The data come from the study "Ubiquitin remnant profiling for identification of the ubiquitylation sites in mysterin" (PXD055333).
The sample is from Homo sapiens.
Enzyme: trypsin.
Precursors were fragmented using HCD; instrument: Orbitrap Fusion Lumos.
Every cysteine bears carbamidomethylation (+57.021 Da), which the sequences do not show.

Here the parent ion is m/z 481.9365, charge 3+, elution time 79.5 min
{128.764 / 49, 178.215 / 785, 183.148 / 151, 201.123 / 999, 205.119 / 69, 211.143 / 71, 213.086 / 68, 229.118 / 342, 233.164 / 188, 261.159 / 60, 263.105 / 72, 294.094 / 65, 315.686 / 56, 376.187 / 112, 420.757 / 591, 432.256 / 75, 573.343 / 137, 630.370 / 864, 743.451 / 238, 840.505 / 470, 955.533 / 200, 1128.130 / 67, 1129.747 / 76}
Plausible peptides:
1) DLLFDPLGGVK[GG]R, probability 99%
PTMs: a diglycine remnant of ubiquitin on K11
Theoretical neutral mass: 1442.7882 Da
Mass error: -0.3 ppm
Backbone bonds with an ion: 6 of 11
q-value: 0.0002
Species: Homo sapiens
Observed mass: 1442.788 Da
Order taken from the database: D1-L2, L3-F4, G9-R12
Explained peaks:
183.148  PL-CO internal
201.123  a2
211.143  PL internal
213.086  DP internal
229.118  b2
233.164  LF-CO internal
261.159  LF internal
263.105  FD internal
315.686  y5²⁺
376.187  LFD internal
420.757  y7²⁺
573.343  y4
630.370  y5
743.451  y6
840.505  y7
955.533  y8